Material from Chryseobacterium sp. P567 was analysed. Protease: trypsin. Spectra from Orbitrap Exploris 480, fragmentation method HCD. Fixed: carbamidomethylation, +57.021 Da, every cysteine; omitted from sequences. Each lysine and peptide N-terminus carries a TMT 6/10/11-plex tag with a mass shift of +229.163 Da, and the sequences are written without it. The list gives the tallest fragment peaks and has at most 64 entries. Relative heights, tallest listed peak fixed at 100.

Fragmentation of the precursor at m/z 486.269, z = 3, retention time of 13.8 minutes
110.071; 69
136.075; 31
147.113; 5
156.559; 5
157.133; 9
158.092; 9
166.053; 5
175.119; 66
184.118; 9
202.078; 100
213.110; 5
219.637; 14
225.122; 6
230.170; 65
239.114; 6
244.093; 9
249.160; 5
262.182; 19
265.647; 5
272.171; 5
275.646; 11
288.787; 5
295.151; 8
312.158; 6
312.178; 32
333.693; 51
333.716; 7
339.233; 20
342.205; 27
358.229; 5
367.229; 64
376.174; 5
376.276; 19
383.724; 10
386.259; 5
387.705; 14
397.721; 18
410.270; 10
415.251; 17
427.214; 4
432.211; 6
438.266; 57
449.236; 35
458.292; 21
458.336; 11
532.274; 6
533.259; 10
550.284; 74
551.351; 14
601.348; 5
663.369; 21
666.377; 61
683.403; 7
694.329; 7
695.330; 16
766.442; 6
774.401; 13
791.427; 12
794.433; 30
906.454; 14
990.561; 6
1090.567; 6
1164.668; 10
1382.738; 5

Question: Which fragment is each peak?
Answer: 110.071: immonium H | 158.092: y1-NH3 | 175.119: y1 | 184.118: b1++ | 219.637: b2++ | 225.122: y3++ | 230.170: tag ion | 239.114: internal TH | 244.093: internal N(deam)Q | 275.646: y4++ | 295.151: y2-NH3 | 312.178: y2 | 333.693: b4++ | 339.233: a1 | 367.229: b1 | 376.174: internal THH | 387.705: y6-NH3++ | 397.721: b5++ | 410.270: a2 | 432.211: y3-NH3 | 438.266: b2 | 449.236: y3 | 532.274: y4-H2O | 533.259: y4-NH3 | 550.284: y4 | 551.351: b3 | 663.369: y5 | 666.377: b4 | 766.442: a5 | 774.401: y6-NH3 | 791.427: y6 | 794.433: b5 | 906.454: y7 | 990.561: b7-H2O | 1090.567: y9

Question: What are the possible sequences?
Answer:
1. HALN(deam)QITHHR [99%]

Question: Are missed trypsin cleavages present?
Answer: None were missed.